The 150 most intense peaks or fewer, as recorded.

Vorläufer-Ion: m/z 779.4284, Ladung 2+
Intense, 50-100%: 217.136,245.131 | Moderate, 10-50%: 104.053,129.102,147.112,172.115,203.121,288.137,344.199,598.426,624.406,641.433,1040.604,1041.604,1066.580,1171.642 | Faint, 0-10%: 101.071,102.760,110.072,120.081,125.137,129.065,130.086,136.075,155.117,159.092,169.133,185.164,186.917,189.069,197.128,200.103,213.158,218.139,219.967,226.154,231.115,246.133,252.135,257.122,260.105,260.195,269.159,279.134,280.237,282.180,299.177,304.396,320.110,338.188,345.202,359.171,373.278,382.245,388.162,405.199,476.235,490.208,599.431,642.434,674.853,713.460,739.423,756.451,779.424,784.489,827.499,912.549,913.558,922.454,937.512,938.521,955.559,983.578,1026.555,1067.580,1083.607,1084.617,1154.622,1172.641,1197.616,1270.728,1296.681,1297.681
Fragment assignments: none made
Peptide candidates: unidentified
Precursor neutral mass: 1556.842 Da

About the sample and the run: Taxon: Prorocentrum donghaiense. Metaproteomic comparison of field-collected cells of the bloom-forming marine dinoflagellate Prorocentrum donghaiense at non-bloom, mid-bloom and late-bloom stages, asking how high biomass growth is sustained under low CO2 and inorganic nutrients. The deposited runs appear to be high-pH fractions of peptide samples. Experimental condition: material: cells (field phytoplankton); setting: coastal sea, dinoflagellate bloom area; extract: tryptic peptides, high-pH reversed-phase fraction. Protein cleavage by trypsin. Instrument = Q Exactive HF; fragmentation = HCD.